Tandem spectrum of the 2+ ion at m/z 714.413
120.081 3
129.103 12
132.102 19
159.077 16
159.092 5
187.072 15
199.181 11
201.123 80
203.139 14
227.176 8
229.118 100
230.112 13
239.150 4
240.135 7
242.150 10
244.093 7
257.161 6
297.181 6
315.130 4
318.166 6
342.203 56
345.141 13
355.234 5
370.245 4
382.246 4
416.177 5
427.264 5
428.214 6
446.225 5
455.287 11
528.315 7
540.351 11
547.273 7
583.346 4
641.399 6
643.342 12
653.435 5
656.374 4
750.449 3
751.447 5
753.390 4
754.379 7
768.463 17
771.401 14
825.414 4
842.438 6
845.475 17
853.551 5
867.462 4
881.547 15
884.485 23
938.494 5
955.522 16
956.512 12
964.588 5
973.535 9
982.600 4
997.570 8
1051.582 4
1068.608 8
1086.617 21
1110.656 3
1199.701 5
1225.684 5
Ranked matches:
  DLILQKGITQN[Deamidated]AL (probable)
Modified residues: deamidation on N11
Molecular formula: C63H110N16O21
Theoretical neutral mass: 1426.8031 Da
Matched intensity: 77%
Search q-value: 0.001
Peak assignments:
132.10: y1
203.14: y2
318.17: y3
446.23: y4
547.27: y5
845.48: y8
973.54: y9
1086.62: y10
1199.70: y11
229.12: b2
342.20: b3
455.29: b4
583.35: b5
768.46: b7
881.55: b8
982.60: b9
1110.66: b10
1225.68: b11
428.21: y4-H2O
955.52: y9-H2O
956.51: y9-NH3
1068.61: y10-H2O
750.45: b7-H2O
964.59: b9-H2O
201.12: a2
853.55: a8
159.08: int N[Deamidated]A-CO
187.07: int N[Deamidated]A
199.18: int LI-CO
227.18: int LI
230.11: int TQ
242.15: int LQ
244.09: int QN[Deamidated]
257.16: int QK
315.13: int QN[Deamidated]A
345.14: int TQN[Deamidated]
355.23: int ILQ
370.25: int LQK
416.18: int TQN[Deamidated]A
427.26: int LQKG

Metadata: The protease here was Asp-N. Instrument: Orbitrap Exploris 480, HCD.